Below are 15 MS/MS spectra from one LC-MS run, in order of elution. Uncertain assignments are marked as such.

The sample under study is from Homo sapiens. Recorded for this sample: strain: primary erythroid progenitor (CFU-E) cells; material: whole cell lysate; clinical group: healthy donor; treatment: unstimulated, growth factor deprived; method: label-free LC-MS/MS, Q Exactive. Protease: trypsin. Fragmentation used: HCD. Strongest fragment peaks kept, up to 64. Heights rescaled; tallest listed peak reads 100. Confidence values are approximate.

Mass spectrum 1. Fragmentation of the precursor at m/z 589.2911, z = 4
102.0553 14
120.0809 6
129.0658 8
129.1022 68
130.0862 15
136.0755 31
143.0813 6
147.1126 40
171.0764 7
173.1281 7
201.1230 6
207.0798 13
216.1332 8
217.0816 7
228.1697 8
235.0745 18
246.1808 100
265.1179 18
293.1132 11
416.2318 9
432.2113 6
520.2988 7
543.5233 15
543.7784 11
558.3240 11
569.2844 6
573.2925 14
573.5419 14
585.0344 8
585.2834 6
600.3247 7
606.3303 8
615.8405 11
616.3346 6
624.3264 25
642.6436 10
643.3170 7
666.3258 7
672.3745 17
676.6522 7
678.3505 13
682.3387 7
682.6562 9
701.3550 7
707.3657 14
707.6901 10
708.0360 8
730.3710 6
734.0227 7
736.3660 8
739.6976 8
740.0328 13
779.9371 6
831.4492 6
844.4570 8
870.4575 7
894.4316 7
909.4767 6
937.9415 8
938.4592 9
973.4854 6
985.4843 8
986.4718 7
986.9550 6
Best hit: M(+15.99)SSSEEESKIDLLDRKEDVK 0.99
Matched peaks: 147.1126 is y(1), 246.1808 is y(2), 558.3240 is y(9)(2+), 615.8405 is y(10)(2+), 672.3745 is y(11)(2+), 779.9371 is y(13)(2+), 520.2988 is y(13)(3+), 844.4570 is y(14)(2+), 606.3303 is y(15)(3+), 678.3505 is y(17)(3+), 707.3657 is y(18)(3+), 736.3660 is y(19)(3+), 235.0745 is b(2), 129.1022 is y(1)-H2O, 130.0862 is y(1)-NH3, 228.1697 is y(2)-H2O, 600.3247 is y(5)-H2O, 171.0764 is b(2)-CH4SO, 207.0798 is a(2), 573.2925 is precursor-CH4SO(4+), 585.0344 is precursor-NH3(4+), 102.0553 is E immonium, 573.5419 is precursor-CH4SO(4+)+i, 585.2834 is precursor-NH3(4+)+i

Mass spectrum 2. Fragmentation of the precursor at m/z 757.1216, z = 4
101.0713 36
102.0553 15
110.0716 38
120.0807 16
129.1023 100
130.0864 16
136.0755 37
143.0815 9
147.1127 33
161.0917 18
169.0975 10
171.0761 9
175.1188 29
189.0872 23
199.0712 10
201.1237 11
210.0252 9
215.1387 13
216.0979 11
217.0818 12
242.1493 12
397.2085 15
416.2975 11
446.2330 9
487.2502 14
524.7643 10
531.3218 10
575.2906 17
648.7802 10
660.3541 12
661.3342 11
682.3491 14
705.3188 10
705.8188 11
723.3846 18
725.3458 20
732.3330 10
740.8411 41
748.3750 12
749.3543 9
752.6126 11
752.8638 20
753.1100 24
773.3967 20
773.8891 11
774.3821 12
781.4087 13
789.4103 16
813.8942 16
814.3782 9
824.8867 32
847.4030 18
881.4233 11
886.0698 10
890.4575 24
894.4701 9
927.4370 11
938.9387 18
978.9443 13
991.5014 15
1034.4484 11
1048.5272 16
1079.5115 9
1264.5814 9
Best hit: KKDN(+0.98)GEFSHHDLAPALDTGTTEEDRLK 0.99
Matched peaks: 147.1127 is y(1), 416.2975 is y(3), 531.3218 is y(4), 789.4103 is y(6), 890.4575 is y(7), 991.5014 is y(8), 1048.5272 is y(9), 524.7643 is y(9)(2+), 575.2906 is y(10)(2+), 1264.5814 is y(11), 773.3967 is y(14)(2+), 661.3342 is y(18)(3+), 129.1023 is b(2)(2+), 487.2502 is b(4), 648.7802 is b(11)(2+), 705.3188 is b(12)(2+), 740.8411 is b(13)(2+), 824.8867 is b(15)(2+), 881.4233 is b(16)(2+), 938.9387 is b(17)(2+), 130.0864 is y(1)-NH3, 732.3330 is b(13)-NH3(2+), 752.6126 is precursor-H2O(4+), 752.8638 is precursor-NH3(4+), 169.0975 is internal AP, 189.0872 is internal DT-CO, 199.0712 is internal DT-H2O, 217.0818 is internal DT, 397.2085 is internal DLAP, 102.0553 is E immonium, 110.0716 is H immonium, 120.0807 is F immonium, 705.8188 is b(12)(2+)+i, 753.1100 is precursor-NH3(4+)+i

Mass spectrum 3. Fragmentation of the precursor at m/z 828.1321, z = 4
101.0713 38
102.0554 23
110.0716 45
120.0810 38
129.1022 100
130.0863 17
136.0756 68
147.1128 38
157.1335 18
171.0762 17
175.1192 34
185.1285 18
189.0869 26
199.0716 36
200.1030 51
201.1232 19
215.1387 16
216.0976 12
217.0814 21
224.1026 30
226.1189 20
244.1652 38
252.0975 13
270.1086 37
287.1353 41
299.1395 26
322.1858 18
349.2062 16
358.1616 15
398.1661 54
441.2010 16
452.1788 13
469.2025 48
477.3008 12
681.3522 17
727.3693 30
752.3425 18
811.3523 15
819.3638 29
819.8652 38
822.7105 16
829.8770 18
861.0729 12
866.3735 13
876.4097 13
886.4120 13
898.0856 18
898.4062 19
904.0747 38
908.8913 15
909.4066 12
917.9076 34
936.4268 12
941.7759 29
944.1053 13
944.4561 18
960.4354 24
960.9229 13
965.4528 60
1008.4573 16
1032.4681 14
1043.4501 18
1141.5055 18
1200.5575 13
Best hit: ESAQAIEDLAGFKDPAAGHTEESM(+15.99)TDDKTTK 0.90
Matched peaks: 147.1128 is y(1), 349.2062 is y(3), 477.3008 is y(4), 917.9076 is y(17)(2+), 1141.5055 is y(21)(2+), 822.7105 is y(23)(3+), 861.0729 is y(24)(3+), 904.0747 is y(25)(3+), 941.7759 is y(26)(3+), 965.4528 is y(27)(3+), 217.0814 is b(2), 886.4120 is b(18)(2+), 129.1022 is y(1)-H2O, 130.0863 is y(1)-NH3, 908.8913 is y(17)-H2O(2+), 909.4066 is y(17)-NH3(2+), 199.0716 is b(2)-H2O, 270.1086 is b(3)-H2O, 398.1661 is b(4)-H2O, 469.2025 is b(5)-H2O, 102.0554 is a(1), 189.0869 is a(2), 157.1335 is internal AI-CO, 185.1285 is internal AI, 200.1030 is internal AQ, 287.1353 is internal SAQ, 358.1616 is internal IED, 101.0713 is Q immonium, 110.0716 is H immonium, 120.0810 is F immonium

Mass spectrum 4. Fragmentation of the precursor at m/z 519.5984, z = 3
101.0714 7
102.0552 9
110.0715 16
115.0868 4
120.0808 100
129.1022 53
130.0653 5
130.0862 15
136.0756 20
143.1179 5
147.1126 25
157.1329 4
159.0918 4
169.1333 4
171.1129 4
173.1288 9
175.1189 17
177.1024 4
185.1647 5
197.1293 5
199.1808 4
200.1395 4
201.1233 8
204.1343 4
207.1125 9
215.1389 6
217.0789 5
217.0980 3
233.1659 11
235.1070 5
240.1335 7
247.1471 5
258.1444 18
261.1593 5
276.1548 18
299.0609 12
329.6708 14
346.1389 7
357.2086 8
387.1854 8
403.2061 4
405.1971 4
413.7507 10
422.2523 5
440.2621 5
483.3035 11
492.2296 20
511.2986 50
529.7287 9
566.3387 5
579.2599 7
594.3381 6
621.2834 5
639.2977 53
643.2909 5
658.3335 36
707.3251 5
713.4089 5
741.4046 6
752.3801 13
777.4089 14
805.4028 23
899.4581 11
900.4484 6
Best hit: RPVSAM(+15.99)FIFSEEK 0.99
Matched peaks: 147.1126 is y(1), 276.1548 is y(2), 405.1971 is y(3), 492.2296 is y(4), 639.2977 is y(5), 752.3801 is y(6), 899.4581 is y(7), 440.2621 is b(4), 511.2986 is b(5), 658.3335 is b(6), 329.6708 is b(6)(2+), 805.4028 is b(7), 403.2061 is b(7)(2+), 129.1022 is y(1)-H2O, 130.0862 is y(1)-NH3, 258.1444 is y(2)-H2O, 387.1854 is y(3)-H2O, 621.2834 is y(5)-H2O, 422.2523 is b(4)-H2O, 247.1471 is b(5)-H2O(2+), 594.3381 is b(6)-CH4SO, 741.4046 is b(7)-CH4SO, 483.3035 is a(5), 777.4089 is a(7), 169.1333 is internal PV-CO, 197.1293 is internal PV, 207.1125 is internal FS-CO, 217.0980 is internal FS-H2O, 233.1659 is internal FI-CO, 235.1070 is internal FS, 261.1593 is internal FI, 102.0552 is E immonium, 120.0808 is F immonium

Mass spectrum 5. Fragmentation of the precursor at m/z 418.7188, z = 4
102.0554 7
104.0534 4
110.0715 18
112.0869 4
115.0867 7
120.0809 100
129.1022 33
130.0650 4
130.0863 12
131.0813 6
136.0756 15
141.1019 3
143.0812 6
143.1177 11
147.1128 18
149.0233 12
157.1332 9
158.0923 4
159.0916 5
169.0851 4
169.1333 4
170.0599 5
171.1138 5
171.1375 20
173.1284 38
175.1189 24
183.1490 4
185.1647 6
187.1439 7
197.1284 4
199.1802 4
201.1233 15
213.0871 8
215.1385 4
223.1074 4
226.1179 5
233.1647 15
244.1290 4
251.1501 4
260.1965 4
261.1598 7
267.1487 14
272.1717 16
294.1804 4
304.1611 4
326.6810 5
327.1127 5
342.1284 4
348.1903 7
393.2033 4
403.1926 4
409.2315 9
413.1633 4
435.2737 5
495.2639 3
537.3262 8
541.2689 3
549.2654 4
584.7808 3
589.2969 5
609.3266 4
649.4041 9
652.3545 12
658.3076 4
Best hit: SLFFPDEAIN(+0.98)KHPR 0.99
Matched peaks: 175.1189 is y(1), 272.1717 is y(2), 409.2315 is y(3), 537.3262 is y(4), 652.3545 is y(5), 326.6810 is y(5)(2+), 589.2969 is y(10)(2+), 393.2033 is y(10)(3+), 201.1233 is b(2), 348.1903 is b(3), 495.2639 is b(4), 158.0923 is y(1)-NH3, 173.1284 is a(2), 213.0871 is internal PD, 233.1647 is internal LF-CO, 244.1290 is internal N(+0.98)K, 261.1598 is internal LF, 342.1284 is internal PDE, 413.1633 is internal PDEA, 102.0554 is E immonium, 110.0715 is H immonium, 112.0869 is R-NH3 immonium, 120.0809 is F immonium

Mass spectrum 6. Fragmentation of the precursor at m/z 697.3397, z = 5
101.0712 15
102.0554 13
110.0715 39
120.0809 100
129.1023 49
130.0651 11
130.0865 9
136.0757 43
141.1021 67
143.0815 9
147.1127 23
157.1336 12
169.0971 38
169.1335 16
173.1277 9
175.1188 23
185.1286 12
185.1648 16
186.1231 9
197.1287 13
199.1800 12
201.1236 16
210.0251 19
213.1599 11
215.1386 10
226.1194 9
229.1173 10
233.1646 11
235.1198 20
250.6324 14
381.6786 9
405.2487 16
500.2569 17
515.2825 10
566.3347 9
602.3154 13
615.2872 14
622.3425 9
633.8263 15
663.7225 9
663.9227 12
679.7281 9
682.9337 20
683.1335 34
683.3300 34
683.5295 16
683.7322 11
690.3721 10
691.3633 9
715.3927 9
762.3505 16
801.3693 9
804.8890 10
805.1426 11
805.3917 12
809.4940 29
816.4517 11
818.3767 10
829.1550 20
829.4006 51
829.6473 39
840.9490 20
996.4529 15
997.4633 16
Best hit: APPHELTEEEKQQILHSEEFLSFFDHSTR via the M+1 peak 0.85
Matched peaks: 175.1188 is y(1), 500.2569 is y(4), 250.6324 is y(4)(2+), 615.2872 is y(5), 762.3505 is y(6), 381.6786 is y(6)(2+), 996.4529 is y(8), 801.3693 is y(13)(2+), 682.9337 is y(28)(5+), 169.0971 is b(2), 141.1021 is a(2), 101.0712 is Q immonium, 102.0554 is E immonium, 110.0715 is H immonium, 120.0809 is F immonium, 683.1335 is y(28)(5+)+i, 683.3300 is y(28)(5+)+2i, 683.5295 is y(28)(5+)+3i, 997.4633 is y(8)+i

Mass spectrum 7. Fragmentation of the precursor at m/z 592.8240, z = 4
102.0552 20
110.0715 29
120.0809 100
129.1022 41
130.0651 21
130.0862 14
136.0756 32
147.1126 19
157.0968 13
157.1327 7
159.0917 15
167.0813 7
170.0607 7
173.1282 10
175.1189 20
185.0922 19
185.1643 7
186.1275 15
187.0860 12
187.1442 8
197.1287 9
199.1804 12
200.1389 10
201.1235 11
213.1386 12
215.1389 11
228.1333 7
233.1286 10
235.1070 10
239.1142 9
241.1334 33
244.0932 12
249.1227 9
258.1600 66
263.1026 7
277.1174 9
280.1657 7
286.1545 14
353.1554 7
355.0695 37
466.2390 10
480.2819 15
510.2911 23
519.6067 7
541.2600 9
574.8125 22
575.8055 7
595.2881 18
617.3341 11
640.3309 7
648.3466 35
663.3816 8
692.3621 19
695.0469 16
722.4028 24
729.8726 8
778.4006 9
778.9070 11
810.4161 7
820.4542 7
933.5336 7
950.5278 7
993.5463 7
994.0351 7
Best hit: WVPSLNEVPLHYLKPN(+0.98)SFVK 0.99
Matched peaks: 147.1126 is y(1), 197.1287 is y(3)(2+), 480.2819 is y(4), 692.3621 is y(6), 820.4542 is y(7), 933.5336 is y(8), 617.3341 is y(10)(2+), 722.4028 is y(12)(2+), 993.5463 is y(17)(2+), 695.0469 is y(18)(3+), 286.1545 is b(2), 129.1022 is y(1)-H2O, 130.0862 is y(1)-NH3, 258.1600 is a(2), 541.2600 is internal PSLNE, 640.3309 is internal PSLNEV, 102.0552 is E immonium, 110.0715 is H immonium, 120.0809 is F immonium, 136.0756 is Y immonium, 159.0917 is W immonium

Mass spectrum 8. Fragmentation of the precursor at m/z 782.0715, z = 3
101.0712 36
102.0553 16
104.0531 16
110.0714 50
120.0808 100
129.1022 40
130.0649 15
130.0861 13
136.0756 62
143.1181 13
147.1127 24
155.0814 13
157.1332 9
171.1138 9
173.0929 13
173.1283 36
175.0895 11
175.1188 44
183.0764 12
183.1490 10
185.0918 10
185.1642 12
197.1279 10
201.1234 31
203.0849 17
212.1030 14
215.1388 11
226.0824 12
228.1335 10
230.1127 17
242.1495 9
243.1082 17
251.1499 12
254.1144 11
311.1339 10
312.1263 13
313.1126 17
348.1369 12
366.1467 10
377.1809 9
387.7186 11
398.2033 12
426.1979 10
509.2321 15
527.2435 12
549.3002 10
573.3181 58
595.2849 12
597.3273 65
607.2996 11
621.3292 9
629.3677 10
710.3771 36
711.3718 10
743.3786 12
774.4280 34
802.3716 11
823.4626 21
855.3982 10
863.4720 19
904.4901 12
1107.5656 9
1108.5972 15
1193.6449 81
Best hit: QNSLTQFMSIPSSVIHPAMVR via the M+1 peak 0.90
Matched peaks: 175.1188 is y(1), 573.3181 is y(5), 710.3771 is y(6), 823.4626 is y(7), 1193.6449 is y(11), 597.3273 is y(11)(2+), 243.1082 is b(2), 226.0824 is b(2)-NH3, 312.1263 is b(3)-H2O, 313.1126 is b(3)-NH3, 426.1979 is b(4)-NH3, 527.2435 is b(5)-NH3, 802.3716 is b(7)-NH3, 101.0712 is a(1), 173.1283 is internal SL-CO, 175.0895 is internal AM-CO, 185.0918 is internal PS, 197.1279 is internal LT-H2O, 201.1234 is internal SL, 203.0849 is internal AM, 212.1030 is internal TQ-H2O, 215.1388 is internal LT, 230.1127 is internal TQ, 251.1499 is internal IH, 348.1369 is internal FMS-H2O, 366.1467 is internal FMS, 377.1809 is internal TQF, 104.0531 is M immonium, 110.0714 is H immonium, 120.0808 is F immonium

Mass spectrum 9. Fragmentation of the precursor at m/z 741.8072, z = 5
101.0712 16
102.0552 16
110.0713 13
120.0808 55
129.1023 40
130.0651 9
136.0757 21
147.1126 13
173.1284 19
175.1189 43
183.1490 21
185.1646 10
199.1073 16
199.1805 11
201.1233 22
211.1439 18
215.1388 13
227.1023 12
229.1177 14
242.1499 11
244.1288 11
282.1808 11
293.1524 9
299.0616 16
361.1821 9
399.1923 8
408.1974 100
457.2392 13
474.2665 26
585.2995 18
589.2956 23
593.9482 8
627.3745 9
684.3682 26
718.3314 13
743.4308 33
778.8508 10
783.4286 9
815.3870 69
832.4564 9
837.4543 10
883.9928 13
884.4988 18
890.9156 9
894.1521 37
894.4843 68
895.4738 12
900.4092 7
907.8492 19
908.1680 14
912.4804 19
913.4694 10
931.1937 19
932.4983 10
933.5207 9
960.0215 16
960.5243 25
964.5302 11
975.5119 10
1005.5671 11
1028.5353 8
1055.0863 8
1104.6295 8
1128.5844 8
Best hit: DKNVQVVELPIVDSLHPRPPYLPLAVPEDLADR 0.99
Matched peaks: 175.1189 is y(1), 361.1821 is y(3), 474.2665 is y(4), 589.2956 is y(5), 718.3314 is y(6), 815.3870 is y(7), 408.1974 is y(7)(2+), 960.0215 is y(17)(2+), 894.1521 is y(24)(3+), 244.1288 is b(2), 457.2392 is b(4), 585.2995 is b(5), 293.1524 is b(5)(2+), 684.3682 is b(6), 783.4286 is b(7), 912.4804 is b(8), 837.4543 is b(22)(3+), 931.1937 is b(25)(3+), 399.1923 is y(7)-H2O(2+), 227.1023 is b(2)-NH3, 173.1284 is internal SL-CO, 183.1490 is internal LP-CO, 201.1233 is internal SL, 211.1439 is internal LP, 229.1177 is internal VE, 282.1808 is internal PLA, 101.0712 is Q immonium, 102.0552 is E immonium, 110.0713 is H immonium, 136.0757 is Y immonium, 894.4843 is y(24)(3+)+i, 960.5243 is y(17)(2+)+i

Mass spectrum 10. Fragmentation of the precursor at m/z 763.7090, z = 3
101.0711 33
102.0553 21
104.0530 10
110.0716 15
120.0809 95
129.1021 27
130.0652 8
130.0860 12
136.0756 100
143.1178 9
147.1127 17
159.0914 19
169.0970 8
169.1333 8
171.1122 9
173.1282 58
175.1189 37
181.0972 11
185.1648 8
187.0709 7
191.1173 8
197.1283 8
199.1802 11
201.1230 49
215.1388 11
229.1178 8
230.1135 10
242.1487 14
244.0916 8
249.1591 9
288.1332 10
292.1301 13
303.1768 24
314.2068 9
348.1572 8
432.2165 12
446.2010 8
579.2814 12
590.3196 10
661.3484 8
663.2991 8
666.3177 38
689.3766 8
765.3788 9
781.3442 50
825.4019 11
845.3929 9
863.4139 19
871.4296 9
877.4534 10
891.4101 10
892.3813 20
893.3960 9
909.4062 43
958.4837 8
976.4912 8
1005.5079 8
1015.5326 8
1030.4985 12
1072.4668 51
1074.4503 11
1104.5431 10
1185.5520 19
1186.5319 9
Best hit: SLLSM(+15.99)LSDLQIYQDSFEQR 0.99
Matched peaks: 175.1189 is y(1), 303.1768 is y(2), 432.2165 is y(3), 579.2814 is y(4), 666.3177 is y(5), 781.3442 is y(6), 909.4062 is y(7), 1072.4668 is y(8), 1185.5520 is y(9), 871.4296 is y(14)(2+), 201.1230 is b(2), 314.2068 is b(3), 661.3484 is b(6), 863.4139 is b(8), 976.4912 is b(9), 1104.5431 is b(10), 892.3813 is y(7)-NH3, 446.2010 is y(7)-H2O(2+), 845.3929 is b(8)-H2O, 958.4837 is b(9)-H2O, 173.1282 is a(2), 229.1178 is internal DL, 242.1487 is internal LQ, 244.0916 is internal QD, 292.1301 is internal YQ, 348.1572 is internal LSM(+15.99), 101.0711 is Q immonium, 102.0553 is E immonium, 104.0530 is M immonium, 120.0809 is F immonium, 136.0756 is Y immonium

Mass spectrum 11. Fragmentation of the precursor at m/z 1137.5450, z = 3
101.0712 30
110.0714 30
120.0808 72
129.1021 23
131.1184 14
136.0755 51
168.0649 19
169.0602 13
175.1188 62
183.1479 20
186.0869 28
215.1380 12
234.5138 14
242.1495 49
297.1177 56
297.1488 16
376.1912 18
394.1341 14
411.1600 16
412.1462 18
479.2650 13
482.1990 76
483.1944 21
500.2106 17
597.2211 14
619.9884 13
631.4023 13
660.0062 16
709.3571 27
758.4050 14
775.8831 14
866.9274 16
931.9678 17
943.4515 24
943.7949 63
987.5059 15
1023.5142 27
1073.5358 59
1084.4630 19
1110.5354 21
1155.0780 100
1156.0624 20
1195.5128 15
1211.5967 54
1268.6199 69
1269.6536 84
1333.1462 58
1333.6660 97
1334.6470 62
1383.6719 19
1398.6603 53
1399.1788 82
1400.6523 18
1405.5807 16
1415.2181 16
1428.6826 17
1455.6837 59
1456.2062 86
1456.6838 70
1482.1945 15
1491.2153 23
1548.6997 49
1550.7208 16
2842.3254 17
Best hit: EGQNANMENLYTALQSIDRGEIVNMLEGSGR via the M+1 peak 0.90
Matched peaks: 175.1188 is y(1), 376.1912 is y(4), 709.3571 is y(13)(2+), 866.9274 is y(16)(2+), 987.5059 is y(18)(2+), 1073.5358 is y(20)(2+), 1155.0780 is y(21)(2+), 1211.5967 is y(22)(2+), 1268.6199 is y(23)(2+), 1333.1462 is y(24)(2+), 1398.6603 is y(25)(2+), 1455.6837 is y(26)(2+), 1491.2153 is y(27)(2+), 500.2106 is b(5), 1482.1945 is y(27)-H2O(2+), 169.0602 is b(2)-H2O, 297.1177 is b(3)-H2O, 411.1600 is b(4)-H2O, 412.1462 is b(4)-NH3, 482.1990 is b(5)-H2O, 597.2211 is b(6)-NH3, 101.0712 is Q immonium, 136.0755 is Y immonium

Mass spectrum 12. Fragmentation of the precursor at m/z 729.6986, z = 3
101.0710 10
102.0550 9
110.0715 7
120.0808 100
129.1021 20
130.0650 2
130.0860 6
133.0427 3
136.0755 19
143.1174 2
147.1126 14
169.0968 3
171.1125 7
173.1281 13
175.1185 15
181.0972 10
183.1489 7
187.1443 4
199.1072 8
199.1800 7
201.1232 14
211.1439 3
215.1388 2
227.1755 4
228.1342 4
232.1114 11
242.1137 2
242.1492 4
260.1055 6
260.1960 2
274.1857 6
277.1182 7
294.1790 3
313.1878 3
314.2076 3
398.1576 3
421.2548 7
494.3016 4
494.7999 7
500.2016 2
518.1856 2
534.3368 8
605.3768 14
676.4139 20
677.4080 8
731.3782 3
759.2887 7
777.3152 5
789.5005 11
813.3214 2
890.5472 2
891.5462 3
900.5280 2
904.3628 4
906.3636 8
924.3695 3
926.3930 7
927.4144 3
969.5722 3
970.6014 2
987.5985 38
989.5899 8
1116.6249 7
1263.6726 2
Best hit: C(+57.02)VEETGTFFEPTLAALFVR 0.99
Matched peaks: 175.1185 is y(1), 274.1857 is y(2), 421.2548 is y(3), 534.3368 is y(4), 605.3768 is y(5), 676.4139 is y(6), 789.5005 is y(7), 890.5472 is y(8), 987.5985 is y(9), 494.3016 is y(9)(2+), 1116.6249 is y(10), 260.1055 is b(2), 518.1856 is b(4), 777.3152 is b(7), 924.3695 is b(8), 969.5722 is y(9)-H2O, 759.2887 is b(7)-H2O, 906.3636 is b(8)-H2O, 133.0427 is a(1), 232.1114 is a(2), 171.1125 is internal PT-CO, 181.0972 is internal PT-H2O, 187.1443 is internal TL-CO, 199.1072 is internal PT, 215.1388 is internal TL, 277.1182 is internal FE, 102.0550 is E immonium, 120.0808 is F immonium

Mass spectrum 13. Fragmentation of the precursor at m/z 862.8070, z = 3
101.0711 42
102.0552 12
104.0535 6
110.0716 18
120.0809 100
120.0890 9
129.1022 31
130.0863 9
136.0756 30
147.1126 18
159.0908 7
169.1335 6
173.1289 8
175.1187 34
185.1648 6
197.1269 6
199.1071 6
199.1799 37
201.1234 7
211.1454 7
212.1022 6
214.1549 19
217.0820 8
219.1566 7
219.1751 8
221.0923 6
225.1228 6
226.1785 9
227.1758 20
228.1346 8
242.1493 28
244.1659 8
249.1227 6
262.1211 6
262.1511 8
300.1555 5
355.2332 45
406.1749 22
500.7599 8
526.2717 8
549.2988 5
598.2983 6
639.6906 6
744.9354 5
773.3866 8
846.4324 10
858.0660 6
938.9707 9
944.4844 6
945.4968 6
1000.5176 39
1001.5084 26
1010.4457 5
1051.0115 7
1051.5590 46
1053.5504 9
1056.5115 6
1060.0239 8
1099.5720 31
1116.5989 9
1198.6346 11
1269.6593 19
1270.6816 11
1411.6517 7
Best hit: LLQLKNFN(+0.98)TLMAVVGGLSHSSISR 0.70; or LLQLKN(+0.98)FNTLMAVVGGLSHSSISR 0.15
Matched peaks under the best match: 175.1187 is y(1), 262.1511 is y(2), 549.2988 is y(5), 773.3866 is y(7), 1000.5176 is y(10), 500.7599 is y(10)(2+), 1099.5720 is y(11), 1198.6346 is y(12), 938.9707 is y(18)(2+), 1116.5989 is y(21)(2+), 227.1758 is b(2), 355.2332 is b(3), 199.1799 is a(2), 173.1289 is internal LS-CO, 201.1234 is internal LS, 214.1549 is internal LQ-CO, 217.0820 is internal N(+0.98)T, 228.1346 is internal GGL, 242.1493 is internal LQ, 101.0711 is Q immonium, 104.0535 is M immonium, 110.0716 is H immonium, 120.0809 is F immonium

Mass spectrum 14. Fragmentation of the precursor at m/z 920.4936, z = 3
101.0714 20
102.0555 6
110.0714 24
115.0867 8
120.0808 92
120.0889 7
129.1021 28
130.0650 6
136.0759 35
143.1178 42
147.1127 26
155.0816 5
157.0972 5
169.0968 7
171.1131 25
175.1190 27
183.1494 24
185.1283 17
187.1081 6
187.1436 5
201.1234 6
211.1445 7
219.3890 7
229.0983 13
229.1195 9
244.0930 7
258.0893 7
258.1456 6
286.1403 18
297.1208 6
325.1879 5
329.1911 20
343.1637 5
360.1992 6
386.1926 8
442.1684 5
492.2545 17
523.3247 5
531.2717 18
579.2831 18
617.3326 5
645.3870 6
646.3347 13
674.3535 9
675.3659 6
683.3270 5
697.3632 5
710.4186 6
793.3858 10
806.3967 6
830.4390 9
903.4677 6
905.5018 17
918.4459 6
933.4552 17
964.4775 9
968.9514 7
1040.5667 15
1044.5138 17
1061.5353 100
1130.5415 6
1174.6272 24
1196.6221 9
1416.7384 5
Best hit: ALFPAPLAQISTPMFLPSAQVSYPGR 0.90
Matched peaks: 175.1190 is y(1), 329.1911 is y(3), 492.2545 is y(4), 579.2831 is y(5), 964.4775 is y(9), 1061.5353 is y(10), 531.2717 is y(10)(2+), 1174.6272 is y(11), 185.1283 is b(2), 710.4186 is b(7), 1044.5138 is y(10)-NH3, 155.0816 is internal PG, 169.0968 is internal PA, 183.1494 is internal PL-CO, 187.1081 is internal VS, 201.1234 is internal IS, 211.1445 is internal PL, 229.0983 is internal PM, 286.1403 is internal STP, 523.3247 is internal PLAQI, 101.0714 is Q immonium, 120.0808 is F immonium, 136.0759 is Y immonium

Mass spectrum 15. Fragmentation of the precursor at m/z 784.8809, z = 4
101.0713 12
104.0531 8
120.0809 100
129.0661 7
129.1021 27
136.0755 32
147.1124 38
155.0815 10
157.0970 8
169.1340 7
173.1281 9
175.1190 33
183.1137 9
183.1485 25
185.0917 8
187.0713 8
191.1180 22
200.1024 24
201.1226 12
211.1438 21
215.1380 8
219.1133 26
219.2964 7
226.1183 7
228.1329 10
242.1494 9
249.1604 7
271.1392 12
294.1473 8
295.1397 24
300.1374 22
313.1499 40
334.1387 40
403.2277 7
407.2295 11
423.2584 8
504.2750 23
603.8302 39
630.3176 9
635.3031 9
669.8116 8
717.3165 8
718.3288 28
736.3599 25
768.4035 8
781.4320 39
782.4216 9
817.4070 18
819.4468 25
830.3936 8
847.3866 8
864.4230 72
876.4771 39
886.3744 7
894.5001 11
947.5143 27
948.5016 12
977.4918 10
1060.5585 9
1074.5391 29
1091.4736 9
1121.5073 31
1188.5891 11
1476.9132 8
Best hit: AFADALEVIPMALSEN(+0.98)SGMNPIQTMTEVR 0.70; or AFADALEVIPMALSENSGMN(+0.98)PIQTMTEVR 0.15
Matched peaks under the best match: 175.1190 is y(1), 403.2277 is y(3), 504.2750 is y(4), 635.3031 is y(5), 736.3599 is y(6), 864.4230 is y(7), 977.4918 is y(8), 1074.5391 is y(9), 1188.5891 is y(10), 219.1133 is b(2), 718.3288 is b(7), 817.4070 is b(8), 847.3866 is y(7)-NH3, 191.1180 is a(2), 300.1374 is internal PMA, 334.1387 is internal FAD, 101.0713 is Q immonium, 104.0531 is M immonium, 120.0809 is F immonium